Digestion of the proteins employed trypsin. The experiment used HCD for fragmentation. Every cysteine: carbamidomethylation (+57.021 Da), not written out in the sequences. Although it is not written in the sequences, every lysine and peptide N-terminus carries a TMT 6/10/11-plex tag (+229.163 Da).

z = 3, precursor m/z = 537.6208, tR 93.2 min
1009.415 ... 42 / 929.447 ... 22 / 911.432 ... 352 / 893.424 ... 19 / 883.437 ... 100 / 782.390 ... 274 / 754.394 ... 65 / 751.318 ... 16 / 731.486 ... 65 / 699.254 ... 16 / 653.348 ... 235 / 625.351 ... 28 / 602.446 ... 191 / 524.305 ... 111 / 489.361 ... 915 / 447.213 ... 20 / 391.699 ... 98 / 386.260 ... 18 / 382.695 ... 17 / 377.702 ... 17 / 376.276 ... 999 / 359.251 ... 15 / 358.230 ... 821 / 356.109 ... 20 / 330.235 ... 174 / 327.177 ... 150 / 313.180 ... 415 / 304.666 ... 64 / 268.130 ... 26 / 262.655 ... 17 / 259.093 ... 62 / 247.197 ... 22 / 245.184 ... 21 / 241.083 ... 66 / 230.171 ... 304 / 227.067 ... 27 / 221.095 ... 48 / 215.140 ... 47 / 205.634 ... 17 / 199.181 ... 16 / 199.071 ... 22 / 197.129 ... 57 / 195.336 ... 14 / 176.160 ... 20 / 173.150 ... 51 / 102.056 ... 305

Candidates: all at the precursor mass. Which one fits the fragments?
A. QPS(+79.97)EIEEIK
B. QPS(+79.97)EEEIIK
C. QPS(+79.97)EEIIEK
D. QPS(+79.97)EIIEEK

B, which is QPS(+79.97)EEEIIK.

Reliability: very high, 99%
Peaks accounted for: 102.06 is immonium E, 230.17 is intact tag, 241.08 is internal EE-H2O, 245.18 is y2++, 259.09 is internal EE, 330.24 is a1, 358.23 is b1, 359.25 is y1-NH3, 376.28 is y1, 489.36 is y2, 524.31 is b3-H3PO4, 602.45 is y3, 653.35 is b4-H3PO4, 731.49 is y4, 751.32 is b4, 782.39 is b5-H3PO4, 911.43 is b6-H3PO4, 1009.42 is b6